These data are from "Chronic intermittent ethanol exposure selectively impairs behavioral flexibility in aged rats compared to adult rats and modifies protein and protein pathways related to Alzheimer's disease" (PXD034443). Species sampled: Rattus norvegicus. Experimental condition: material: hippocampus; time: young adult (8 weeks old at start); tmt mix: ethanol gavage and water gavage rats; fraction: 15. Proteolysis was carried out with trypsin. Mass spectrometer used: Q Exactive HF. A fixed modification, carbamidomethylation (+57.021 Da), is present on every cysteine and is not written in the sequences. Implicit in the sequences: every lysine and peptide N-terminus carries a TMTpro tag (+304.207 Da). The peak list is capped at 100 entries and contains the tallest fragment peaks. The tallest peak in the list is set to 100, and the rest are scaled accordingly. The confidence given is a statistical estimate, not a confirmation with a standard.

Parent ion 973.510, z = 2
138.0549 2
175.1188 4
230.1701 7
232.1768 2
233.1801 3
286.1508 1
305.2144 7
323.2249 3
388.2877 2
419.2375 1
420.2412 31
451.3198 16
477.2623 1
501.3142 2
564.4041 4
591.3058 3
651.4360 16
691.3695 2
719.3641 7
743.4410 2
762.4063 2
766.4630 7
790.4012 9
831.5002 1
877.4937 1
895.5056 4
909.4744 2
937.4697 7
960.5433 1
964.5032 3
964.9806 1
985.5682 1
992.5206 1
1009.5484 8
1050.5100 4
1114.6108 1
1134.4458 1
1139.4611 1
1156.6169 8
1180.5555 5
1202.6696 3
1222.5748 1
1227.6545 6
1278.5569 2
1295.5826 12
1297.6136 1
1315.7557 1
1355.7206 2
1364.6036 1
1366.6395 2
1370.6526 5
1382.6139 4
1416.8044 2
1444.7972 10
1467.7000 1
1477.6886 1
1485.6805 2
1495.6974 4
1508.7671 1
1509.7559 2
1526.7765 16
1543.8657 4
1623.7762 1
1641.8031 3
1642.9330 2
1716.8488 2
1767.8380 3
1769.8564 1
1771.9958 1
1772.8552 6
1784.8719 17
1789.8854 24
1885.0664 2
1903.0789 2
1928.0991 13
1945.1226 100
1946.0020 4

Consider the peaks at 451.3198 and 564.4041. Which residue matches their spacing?
gap=113.0843; residue=leucine or isoleucine (L/I); residue mass=113.0841

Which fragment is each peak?
451.3198 -> y1 +K | 564.4041 -> y2 +L | 651.4360 -> y3 +S | 766.4630 -> y4 +D | 895.5056 -> y5 +E | 1009.5484 -> y6 +N | 1156.6169 -> y7 +F | 1227.6545 -> y8 +A | 1355.7206 -> y9 +Q | 1526.7765 -> y11 +GN | 420.2412 -> b1 +N(+0.98) | 477.2623 -> b2 +G | 591.3058 -> b3 +N | 719.3641 -> b4 +Q | 790.4012 -> b5 +A | 937.4697 -> b6 +F | 1180.5555 -> b8 +NE | 1295.5826 -> b9 +D | 1382.6139 -> b10 +S | 1495.6974 -> b11 +L | 877.4937 -> y5-H2O | 992.5206 -> y6-NH3 | 1508.7671 -> y11-H2O | 1509.7559 -> y11-NH3 | 1278.5569 -> b9-NH3 | 1364.6036 -> b10-H2O | 1477.6886 -> b11-H2O | 691.3695 -> a4 | 762.4063 -> a5 | 909.4744 -> a6 | 1467.7000 -> a11 | 964.5032 -> prec-H2O++ | 1946.0020 -> prec | 305.2144 -> whole tag

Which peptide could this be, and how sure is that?
N(+0.98)GNQAFNEDSLK
Assignment confidence: 99%
Runners-up: none found

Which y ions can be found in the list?
y1, y2, y3, y4, y5, y6, y7, y8, y9 and y11.

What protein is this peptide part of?
Late endosomal/lysosomal adaptor, MAPK and MTOR activator 2 (Lamtor2, A0A1B0GWT7), residues 161 to 172.